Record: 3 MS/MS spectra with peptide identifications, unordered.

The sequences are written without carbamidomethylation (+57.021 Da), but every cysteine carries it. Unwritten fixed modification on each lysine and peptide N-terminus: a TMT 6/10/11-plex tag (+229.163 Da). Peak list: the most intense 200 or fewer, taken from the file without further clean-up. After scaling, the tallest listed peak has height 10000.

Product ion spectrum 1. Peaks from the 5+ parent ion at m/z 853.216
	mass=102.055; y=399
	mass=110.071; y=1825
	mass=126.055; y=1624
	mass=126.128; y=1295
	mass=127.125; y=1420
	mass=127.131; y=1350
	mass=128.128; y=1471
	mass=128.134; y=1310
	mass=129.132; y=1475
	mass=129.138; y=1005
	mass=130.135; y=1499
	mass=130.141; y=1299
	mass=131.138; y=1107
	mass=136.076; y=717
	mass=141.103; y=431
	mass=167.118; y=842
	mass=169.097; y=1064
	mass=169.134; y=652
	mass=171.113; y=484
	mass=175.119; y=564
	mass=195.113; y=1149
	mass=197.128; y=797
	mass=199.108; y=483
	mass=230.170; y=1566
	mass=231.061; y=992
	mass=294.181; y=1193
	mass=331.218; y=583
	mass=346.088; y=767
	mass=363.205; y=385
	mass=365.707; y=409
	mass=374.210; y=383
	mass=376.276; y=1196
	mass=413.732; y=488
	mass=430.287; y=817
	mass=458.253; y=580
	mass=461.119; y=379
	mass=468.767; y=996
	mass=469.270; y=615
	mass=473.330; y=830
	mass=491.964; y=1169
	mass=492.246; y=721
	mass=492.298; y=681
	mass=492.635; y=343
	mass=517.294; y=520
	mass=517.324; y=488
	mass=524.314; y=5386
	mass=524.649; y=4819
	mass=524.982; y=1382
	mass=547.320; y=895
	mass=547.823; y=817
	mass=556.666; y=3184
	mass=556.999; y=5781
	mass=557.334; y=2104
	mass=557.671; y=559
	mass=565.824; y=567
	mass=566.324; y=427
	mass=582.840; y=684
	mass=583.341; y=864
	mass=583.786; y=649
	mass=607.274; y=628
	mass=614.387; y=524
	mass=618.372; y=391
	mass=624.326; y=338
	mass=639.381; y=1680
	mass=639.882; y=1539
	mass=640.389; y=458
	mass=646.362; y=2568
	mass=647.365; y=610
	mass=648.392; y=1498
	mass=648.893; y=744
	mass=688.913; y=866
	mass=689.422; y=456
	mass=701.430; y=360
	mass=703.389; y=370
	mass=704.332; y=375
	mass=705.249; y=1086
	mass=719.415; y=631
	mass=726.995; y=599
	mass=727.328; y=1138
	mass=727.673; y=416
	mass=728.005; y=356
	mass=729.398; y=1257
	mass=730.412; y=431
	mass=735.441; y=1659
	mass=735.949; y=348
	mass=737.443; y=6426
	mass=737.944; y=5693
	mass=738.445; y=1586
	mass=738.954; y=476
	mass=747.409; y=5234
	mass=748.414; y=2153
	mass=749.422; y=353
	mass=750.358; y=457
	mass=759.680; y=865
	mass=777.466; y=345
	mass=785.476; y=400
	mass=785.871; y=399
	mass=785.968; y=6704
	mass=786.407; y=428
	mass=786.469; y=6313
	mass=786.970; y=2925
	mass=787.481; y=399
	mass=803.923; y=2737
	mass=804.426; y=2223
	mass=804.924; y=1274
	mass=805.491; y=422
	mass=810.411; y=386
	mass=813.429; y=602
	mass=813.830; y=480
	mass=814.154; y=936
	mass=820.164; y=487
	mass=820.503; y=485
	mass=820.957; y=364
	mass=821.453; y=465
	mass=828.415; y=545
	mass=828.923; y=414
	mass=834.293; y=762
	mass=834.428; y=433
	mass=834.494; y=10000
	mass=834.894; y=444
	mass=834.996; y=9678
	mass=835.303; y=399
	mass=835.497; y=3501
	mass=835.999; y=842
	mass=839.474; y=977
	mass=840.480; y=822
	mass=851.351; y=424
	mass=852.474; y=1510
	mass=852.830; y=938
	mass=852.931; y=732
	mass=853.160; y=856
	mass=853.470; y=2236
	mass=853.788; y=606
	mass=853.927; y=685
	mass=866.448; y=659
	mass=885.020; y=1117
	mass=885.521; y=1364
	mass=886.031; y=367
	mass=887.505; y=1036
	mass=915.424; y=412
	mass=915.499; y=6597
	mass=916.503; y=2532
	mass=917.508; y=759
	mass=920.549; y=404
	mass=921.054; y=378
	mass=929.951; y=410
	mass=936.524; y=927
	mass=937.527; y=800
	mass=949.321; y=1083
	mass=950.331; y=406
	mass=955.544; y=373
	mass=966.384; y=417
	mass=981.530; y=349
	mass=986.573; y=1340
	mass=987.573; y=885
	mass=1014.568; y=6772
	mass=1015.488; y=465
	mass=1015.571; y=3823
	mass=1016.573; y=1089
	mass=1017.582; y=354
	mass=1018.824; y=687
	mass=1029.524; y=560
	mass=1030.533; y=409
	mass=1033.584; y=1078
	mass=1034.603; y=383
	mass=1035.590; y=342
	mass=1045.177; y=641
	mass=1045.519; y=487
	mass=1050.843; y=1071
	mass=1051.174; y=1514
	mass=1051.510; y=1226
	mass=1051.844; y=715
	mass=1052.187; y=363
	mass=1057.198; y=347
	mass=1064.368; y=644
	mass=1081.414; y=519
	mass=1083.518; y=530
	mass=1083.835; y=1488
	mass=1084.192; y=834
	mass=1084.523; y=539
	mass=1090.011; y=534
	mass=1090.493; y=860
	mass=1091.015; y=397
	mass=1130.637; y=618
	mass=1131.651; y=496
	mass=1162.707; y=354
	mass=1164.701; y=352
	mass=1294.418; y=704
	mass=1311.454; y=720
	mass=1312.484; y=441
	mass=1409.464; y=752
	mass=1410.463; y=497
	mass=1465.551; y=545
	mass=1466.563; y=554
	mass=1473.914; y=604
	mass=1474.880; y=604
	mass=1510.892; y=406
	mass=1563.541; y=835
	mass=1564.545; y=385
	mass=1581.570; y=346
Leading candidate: TVSETPAVPPVS[Phospho]EDEDDDDDATPPPVIAPRPEHTK
Reliability: 85%
Close rivals: TVSETPAVPPVSEDEDDDDDAT[Phospho]PPPVIAPRPEHTK, probability 15%
The site of the modification is ambiguous.
Modified residues: phosphorylation on S12
Observed mass: 4261.044 Da
Peak annotations for the leading candidate: y1 at 376.276 | y3 at 614.387 | y7(2+) at 547.320 | y8(2+) at 582.840 | y9(2+) at 639.381 | y10(2+) at 688.913 | y11(2+) at 737.443 | y11(3+) at 491.964 | y12(2+) at 785.968 | y12(3+) at 524.314 | y13(2+) at 834.494 | y13(3+) at 556.666 | y14(2+) at 885.020 | b1 at 331.218 | b2 at 430.287 | b3 at 517.324 | b4 at 646.362 | b5 at 747.409 | b7 at 915.499 | b8 at 1014.568 | b5-H2O at 729.398 | a4 at 618.372 | a5 at 719.415 | a7 at 887.505 | a8 at 986.573 | internal PA-CO at 141.103 | internal PP-CO at 167.118 | internal PA at 169.097 | internal VP-CO at 169.134 | internal AV at 171.113 | internal PP at 195.113 | internal VP at 197.128 | internal TP at 199.108 | internal DD at 231.061 | internal VPP at 294.181 | internal DDD at 346.088 | internal DDDD at 461.119 | internal PPVS[Phospho]ED at 705.249 | imm. E at 102.055 | imm. H at 110.071 | tag ion at 230.170 | reporter ion at 126.128 | reporter ion at 127.125 | reporter ion at 127.131 | reporter ion at 128.128 | reporter ion at 128.134 | reporter ion at 129.132 | reporter ion at 129.138 | reporter ion at 130.135 | reporter ion at 130.141 | reporter ion at 131.138 | y11(3+) isotope at 492.298 | y11(3+) 2nd isotope at 492.635 | y12(3+) isotope at 524.649 | y12(3+) 2nd isotope at 524.982 | y7(2+) isotope at 547.823 | y13(3+) isotope at 556.999 | y13(3+) 2nd isotope at 557.334 | y13(3+) 3rd isotope at 557.671 | y8(2+) isotope at 583.341 | y9(2+) isotope at 639.882 | y9(2+) 2nd isotope at 640.389 | b4 isotope at 647.365 | y11(2+) isotope at 737.944 | y11(2+) 2nd isotope at 738.445 | b5 isotope at 748.414 | b5 2nd isotope at 749.422 | y12(2+) isotope at 786.469 | y12(2+) 2nd isotope at 786.970 | y13(2+) isotope at 834.996 | y13(2+) 2nd isotope at 835.497 | y13(2+) 3rd isotope at 835.999 | y14(2+) isotope at 885.521 | b7 isotope at 916.503 | b7 2nd isotope at 917.508 | a8 isotope at 987.573 | b8 isotope at 1015.571 | b8 2nd isotope at 1016.573 | b8 3rd isotope at 1017.582

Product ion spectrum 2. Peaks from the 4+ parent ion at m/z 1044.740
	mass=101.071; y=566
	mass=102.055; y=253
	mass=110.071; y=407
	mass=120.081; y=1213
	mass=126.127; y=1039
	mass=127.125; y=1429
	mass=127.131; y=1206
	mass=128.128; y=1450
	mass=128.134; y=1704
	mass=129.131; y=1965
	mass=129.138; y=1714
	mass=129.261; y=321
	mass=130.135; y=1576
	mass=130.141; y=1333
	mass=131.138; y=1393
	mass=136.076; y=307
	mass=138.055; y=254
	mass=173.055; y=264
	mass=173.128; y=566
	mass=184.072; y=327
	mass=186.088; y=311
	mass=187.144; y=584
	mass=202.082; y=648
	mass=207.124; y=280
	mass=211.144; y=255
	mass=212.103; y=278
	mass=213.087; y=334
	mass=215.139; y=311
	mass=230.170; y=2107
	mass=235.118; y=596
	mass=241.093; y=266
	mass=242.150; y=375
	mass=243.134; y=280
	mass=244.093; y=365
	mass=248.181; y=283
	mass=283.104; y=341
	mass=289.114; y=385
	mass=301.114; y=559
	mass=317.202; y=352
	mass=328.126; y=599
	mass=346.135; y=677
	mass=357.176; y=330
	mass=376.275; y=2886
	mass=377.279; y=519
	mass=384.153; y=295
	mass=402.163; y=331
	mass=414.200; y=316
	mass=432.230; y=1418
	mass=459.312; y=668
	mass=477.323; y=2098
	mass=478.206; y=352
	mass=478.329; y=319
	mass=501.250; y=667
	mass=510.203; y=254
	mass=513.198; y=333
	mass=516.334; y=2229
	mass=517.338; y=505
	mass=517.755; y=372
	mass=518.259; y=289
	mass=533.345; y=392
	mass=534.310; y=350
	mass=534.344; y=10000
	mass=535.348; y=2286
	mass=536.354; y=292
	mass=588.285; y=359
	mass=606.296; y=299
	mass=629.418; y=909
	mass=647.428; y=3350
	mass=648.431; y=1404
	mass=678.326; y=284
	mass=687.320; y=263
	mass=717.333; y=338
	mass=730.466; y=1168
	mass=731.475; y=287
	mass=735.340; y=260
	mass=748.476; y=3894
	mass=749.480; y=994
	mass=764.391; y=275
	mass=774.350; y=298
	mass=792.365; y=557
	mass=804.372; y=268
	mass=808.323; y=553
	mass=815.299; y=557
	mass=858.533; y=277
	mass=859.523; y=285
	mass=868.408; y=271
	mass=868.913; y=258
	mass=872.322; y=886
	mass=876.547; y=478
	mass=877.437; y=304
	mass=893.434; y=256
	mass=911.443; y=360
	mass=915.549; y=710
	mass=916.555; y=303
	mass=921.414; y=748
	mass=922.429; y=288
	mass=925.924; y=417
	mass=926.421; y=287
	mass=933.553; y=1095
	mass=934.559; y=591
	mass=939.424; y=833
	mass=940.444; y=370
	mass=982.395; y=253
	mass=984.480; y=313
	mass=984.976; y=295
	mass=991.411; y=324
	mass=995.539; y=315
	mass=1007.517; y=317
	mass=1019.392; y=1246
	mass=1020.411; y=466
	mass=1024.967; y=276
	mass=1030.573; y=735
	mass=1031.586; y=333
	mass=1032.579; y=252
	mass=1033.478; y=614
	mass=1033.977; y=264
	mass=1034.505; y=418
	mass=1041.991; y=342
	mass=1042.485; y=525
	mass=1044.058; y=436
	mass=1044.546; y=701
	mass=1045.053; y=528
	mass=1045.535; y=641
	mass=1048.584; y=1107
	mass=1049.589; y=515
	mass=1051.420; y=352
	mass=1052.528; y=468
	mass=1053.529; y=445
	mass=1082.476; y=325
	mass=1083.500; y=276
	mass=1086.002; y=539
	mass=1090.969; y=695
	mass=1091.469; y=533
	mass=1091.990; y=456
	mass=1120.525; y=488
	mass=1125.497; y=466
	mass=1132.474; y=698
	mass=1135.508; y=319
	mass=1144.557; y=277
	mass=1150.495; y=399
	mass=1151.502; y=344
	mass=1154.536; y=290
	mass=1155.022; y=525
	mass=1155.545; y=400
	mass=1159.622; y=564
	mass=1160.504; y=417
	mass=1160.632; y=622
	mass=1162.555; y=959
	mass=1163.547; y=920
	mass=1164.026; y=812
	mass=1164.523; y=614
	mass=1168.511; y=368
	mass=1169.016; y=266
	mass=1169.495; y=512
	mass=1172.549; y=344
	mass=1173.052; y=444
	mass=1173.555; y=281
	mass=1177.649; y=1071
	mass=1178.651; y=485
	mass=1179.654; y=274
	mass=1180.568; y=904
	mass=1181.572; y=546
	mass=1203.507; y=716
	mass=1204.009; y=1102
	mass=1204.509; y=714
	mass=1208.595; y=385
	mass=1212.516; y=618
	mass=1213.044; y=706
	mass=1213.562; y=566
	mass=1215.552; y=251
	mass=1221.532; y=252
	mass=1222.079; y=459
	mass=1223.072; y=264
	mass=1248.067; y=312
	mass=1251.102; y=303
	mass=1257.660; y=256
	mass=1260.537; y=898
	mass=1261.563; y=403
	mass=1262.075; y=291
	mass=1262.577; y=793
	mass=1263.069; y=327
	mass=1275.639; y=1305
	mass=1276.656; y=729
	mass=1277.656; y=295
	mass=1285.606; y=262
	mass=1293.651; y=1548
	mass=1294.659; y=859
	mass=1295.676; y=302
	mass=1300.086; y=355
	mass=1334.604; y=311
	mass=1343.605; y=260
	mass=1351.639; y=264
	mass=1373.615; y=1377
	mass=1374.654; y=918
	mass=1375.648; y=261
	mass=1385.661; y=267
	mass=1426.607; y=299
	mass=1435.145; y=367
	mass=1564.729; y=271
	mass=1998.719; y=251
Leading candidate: SDS[Phospho]SEGFLQLPHQDSQDSSSVGSNSLEDGQTLGTK
Reliability: 85%
Close rivals: SDSS[Phospho]EGFLQLPHQDSQDSSSVGSNSLEDGQTLGTK, probability 15%
The site of the modification is ambiguous.
Modified residues: phosphorylation on S3
Observed mass: 4174.931 Da
Peak annotations for the leading candidate: y1 at 376.275 | y2 at 477.323 | y3 at 534.344 | y4 at 647.428 | y5 at 748.476 | y7 at 933.553 | y8 at 1048.584 | b1 at 317.202 | b2 at 432.230 | b5 at 815.299 | b6 at 872.322 | b7 at 1019.392 | b8 at 1132.474 | b9 at 1260.537 | b10 at 1373.615 | b12(2+) at 804.372 | b17(2+) at 1090.969 | y2-H2O at 459.312 | y3-H2O at 516.334 | y4-H2O at 629.418 | y5-H2O at 730.466 | y7-H2O at 915.549 | y8-H2O at 1030.573 | y9-H2O at 1159.622 | b3-H3PO4 at 501.250 | b4-H3PO4 at 588.285 | b6-H3PO4 at 774.350 | b7-H3PO4 at 921.414 | b8-H3PO4 at 1034.505 | b9-H3PO4 at 1162.555 | b10-H3PO4 at 1275.639 | b19-NH3(2+) at 1169.495 | b20-H2O(2+) at 1212.516 | internal DG at 173.055 | internal SN-H2O at 184.072 | internal GQ at 186.088 | internal TL-CO at 187.144 | internal SN at 202.082 | internal PH-CO at 207.124 | internal LP at 211.144 | internal TL at 215.139 | internal PH at 235.118 | internal LQ at 242.150 | internal LE at 243.134 | internal QD at 244.093 | internal SNS at 289.114 | internal DGQ at 301.114 | internal GSNS at 346.135 | internal DGQT at 402.163 | internal PHQD at 478.206 | imm. Q at 101.071 | imm. E at 102.055 | imm. H at 110.071 | imm. F at 120.081 | tag ion at 230.170 | reporter ion at 126.127 | reporter ion at 127.125 | reporter ion at 127.131 | reporter ion at 128.128 | reporter ion at 128.134 | reporter ion at 129.131 | reporter ion at 129.138 | reporter ion at 130.135 | reporter ion at 130.141 | reporter ion at 131.138 | y1 isotope at 377.279 | y2 isotope at 478.329 | y3-H2O isotope at 517.338 | y3 isotope at 535.348 | y3 2nd isotope at 536.354 | y4 isotope at 648.431 | y5-H2O isotope at 731.475 | y5 isotope at 749.480 | y7-H2O isotope at 916.555 | y7 isotope at 934.559 | y8 isotope at 1049.589 | b17(2+) isotope at 1091.469 | y9-H2O isotope at 1160.632

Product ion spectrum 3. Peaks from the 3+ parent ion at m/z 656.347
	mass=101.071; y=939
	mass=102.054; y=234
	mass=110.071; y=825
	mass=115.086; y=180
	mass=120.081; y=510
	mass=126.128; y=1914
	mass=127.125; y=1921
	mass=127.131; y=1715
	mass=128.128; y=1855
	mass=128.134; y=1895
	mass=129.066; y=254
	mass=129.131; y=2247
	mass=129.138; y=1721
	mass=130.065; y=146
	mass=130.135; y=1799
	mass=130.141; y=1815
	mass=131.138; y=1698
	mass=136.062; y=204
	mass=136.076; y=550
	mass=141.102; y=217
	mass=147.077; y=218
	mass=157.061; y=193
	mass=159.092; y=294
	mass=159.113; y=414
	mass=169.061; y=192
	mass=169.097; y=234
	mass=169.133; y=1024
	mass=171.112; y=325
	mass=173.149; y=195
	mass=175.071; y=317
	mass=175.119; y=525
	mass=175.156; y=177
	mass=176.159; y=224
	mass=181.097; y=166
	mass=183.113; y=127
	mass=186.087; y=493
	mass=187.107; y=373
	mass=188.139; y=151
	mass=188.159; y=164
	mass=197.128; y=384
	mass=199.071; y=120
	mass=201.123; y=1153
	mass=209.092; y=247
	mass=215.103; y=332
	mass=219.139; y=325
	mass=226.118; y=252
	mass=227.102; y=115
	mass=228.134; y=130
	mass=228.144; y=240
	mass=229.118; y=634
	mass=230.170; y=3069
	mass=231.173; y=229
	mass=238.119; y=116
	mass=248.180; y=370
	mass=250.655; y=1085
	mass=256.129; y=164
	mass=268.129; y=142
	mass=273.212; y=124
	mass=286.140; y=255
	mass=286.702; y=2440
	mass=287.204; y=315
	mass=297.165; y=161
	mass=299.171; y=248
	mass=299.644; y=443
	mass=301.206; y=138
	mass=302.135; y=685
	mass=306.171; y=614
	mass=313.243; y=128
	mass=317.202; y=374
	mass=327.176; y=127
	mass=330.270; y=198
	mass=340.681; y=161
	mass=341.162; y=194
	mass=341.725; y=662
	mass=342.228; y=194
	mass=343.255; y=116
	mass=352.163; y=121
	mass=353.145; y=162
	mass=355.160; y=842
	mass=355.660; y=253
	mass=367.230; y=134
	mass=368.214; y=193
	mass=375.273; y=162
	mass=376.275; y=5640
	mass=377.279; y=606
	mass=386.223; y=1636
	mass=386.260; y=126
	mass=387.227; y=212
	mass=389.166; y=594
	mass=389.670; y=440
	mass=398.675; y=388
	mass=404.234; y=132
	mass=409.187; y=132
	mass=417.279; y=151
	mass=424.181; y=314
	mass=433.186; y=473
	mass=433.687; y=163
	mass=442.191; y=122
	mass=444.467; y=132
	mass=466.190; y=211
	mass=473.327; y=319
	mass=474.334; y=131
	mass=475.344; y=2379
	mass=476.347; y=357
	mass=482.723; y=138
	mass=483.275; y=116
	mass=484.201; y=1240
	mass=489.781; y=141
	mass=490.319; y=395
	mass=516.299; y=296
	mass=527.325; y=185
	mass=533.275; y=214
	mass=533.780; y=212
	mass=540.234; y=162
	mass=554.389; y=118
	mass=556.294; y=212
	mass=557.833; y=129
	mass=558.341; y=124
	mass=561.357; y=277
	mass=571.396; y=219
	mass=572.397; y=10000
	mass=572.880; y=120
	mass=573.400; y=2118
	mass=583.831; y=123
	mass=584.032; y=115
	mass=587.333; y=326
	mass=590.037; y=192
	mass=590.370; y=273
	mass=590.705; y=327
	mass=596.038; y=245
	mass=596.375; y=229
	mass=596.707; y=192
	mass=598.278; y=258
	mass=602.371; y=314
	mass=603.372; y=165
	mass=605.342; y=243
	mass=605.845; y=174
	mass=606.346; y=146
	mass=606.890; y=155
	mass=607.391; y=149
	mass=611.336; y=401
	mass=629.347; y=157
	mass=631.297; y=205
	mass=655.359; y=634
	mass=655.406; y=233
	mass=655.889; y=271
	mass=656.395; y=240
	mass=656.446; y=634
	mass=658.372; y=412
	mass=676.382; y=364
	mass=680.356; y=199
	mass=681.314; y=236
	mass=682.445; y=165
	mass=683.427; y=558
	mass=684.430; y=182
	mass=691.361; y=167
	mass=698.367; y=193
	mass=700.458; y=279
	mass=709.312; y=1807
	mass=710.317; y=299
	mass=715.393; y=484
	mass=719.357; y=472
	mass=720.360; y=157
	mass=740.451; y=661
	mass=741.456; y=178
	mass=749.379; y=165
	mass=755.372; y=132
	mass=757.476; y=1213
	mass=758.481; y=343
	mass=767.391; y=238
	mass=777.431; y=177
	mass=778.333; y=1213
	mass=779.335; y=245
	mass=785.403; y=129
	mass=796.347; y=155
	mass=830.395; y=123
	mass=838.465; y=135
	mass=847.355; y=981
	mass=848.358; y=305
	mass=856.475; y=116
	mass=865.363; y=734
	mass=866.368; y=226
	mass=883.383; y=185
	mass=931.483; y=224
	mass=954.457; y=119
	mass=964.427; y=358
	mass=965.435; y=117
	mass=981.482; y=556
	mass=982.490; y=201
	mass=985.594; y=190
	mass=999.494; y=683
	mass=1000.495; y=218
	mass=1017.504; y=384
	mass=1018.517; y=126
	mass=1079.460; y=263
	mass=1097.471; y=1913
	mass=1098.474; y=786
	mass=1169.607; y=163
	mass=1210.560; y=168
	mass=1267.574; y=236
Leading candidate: SS[Phospho]PQSSVDLGQPVK
Reliability: 98%
Modified residues: phosphorylation on S2
Observed mass: 1966.019 Da
Peak annotations: y1 at 376.275 | y2 at 475.344 | y3 at 572.397 | y3(2+) at 286.702 | y4 at 700.458 | y5 at 757.476 | y7 at 985.594 | b1 at 317.202 | b2 at 484.201 | b4 at 709.312 | b5 at 796.347 | b6 at 883.383 | b8 at 1097.471 | b9 at 1210.560 | b10 at 1267.574 | y3-H2O at 554.389 | y4-H2O at 682.445 | y4-NH3 at 683.427 | y5-NH3 at 740.451 | b2-H3PO4 at 386.223 | b2-H2O at 466.190 | b3-H3PO4 at 483.275 | b4-H3PO4 at 611.336 | b5-H3PO4 at 698.367 | b5-H2O at 778.333 | b6-H3PO4 at 785.403 | b6-H2O at 865.363 | b7-H2O at 964.427 | b8-H3PO4 at 999.494 | b8-H2O at 1079.460 | b10-H3PO4 at 1169.607 | a4 at 681.314 | internal SS-CO at 147.077 | internal SS-H2O at 157.061 | internal SV-CO at 159.113 | internal SV-H2O at 169.097 | internal PV-CO at 169.133 | internal LG at 171.112 | internal SS at 175.071 | internal GQ at 186.087 | internal SV at 187.107 | internal PV at 197.128 | internal DL-CO at 201.123 | internal VD at 215.103 | internal PQ at 226.118 | internal DL at 229.118 | internal DLG at 286.140 | internal LGQ at 299.171 | internal SVD at 302.135 | internal SSVD at 389.166 | imm. Q at 101.071 | tag ion at 230.170 | reporter ion at 126.128 | reporter ion at 127.125 | reporter ion at 127.131 | reporter ion at 128.128 | reporter ion at 128.134 | reporter ion at 129.131 | reporter ion at 129.138 | reporter ion at 130.135 | reporter ion at 130.141 | reporter ion at 131.138 | tag ion isotope at 231.173 | y3(2+) isotope at 287.204 | y1 isotope at 377.279 | b2-H3PO4 isotope at 387.227 | y2 isotope at 476.347 | y3 isotope at 573.400 | y4-NH3 isotope at 684.430 | b4 isotope at 710.317 | y5-NH3 isotope at 741.456 | y5 isotope at 758.481 | b5-H2O isotope at 779.335 | b6-H2O isotope at 866.368 | b7-H2O isotope at 965.435 | b8-H3PO4 isotope at 1000.495 | b8 isotope at 1098.474

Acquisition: This one is from Rattus norvegicus. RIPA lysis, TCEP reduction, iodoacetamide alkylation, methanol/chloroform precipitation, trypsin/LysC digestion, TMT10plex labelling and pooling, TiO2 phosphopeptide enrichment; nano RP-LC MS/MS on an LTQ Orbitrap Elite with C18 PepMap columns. Proteolysis: trypsin. Instrument | LTQ Orbitrap Elite.